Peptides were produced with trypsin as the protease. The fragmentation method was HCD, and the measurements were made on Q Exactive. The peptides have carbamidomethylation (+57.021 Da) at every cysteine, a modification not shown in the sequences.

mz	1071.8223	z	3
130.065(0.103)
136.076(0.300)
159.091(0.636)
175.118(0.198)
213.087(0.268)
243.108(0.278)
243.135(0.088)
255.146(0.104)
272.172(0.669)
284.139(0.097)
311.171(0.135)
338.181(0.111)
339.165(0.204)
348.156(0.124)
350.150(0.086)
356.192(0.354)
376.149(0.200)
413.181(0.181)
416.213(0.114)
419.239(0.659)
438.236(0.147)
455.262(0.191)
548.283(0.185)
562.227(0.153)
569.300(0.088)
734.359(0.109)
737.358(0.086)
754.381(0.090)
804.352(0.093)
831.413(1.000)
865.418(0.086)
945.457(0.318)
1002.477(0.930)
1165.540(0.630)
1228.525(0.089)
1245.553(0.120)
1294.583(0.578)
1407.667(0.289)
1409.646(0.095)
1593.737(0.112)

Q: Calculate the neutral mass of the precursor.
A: Evaluating 3 × (m/z − 1.00728) gives 3212.445 Da.

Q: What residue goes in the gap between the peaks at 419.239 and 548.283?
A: Taking the difference yields 129.044, in agreement with glutamate (E), residue mass 129.043.

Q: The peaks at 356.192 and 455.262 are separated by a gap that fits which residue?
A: Here the gap is 99.070, a match for valine (V) with its residue mass of 99.068.

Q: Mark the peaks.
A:
175.118	y1
272.172	y2
419.239	y3
548.283	y4
734.359	y5
831.413	y6
416.213	y6^2
945.457	y7
1002.477	y8
1165.540	y9
1294.583	y10
1407.667	y11
1593.737	y12
243.108	b2
356.192	b3
455.262	b4
569.300	b5
754.381	b7
1245.553	b11
255.146	y2-17
338.181	b3-18
339.165	b3-17
438.236	b4-17
737.358	b7-17
865.418	b8-17
1228.525	b11-17
213.087	int. PD
243.135	int. LE
284.139	int. PW
350.150	int. YW
376.149	int. PDY
413.181	int. PWE
562.227	int. PDYW
804.352	int. PDYWLE
136.076	Y immonium
159.091	W immonium

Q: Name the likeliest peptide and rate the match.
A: QNIVNGQQM(ox)ESPDYWLEYGNPWEFPR - confident

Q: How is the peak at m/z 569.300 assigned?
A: The ion b5 gives the peak at m/z 569.300; it corresponds to the first 5 residues (QNIVN), charge 1+.

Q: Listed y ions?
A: y1, y2, y3, y4, y5, y6, y7, y8, y9, y10, y11 and y12.

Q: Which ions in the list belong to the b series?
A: b2, b3, b4, b5, b7 and b11.

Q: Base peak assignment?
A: At m/z 831.413: y6, corresponding to the last 6 residues (PWEFPR), charge 1+.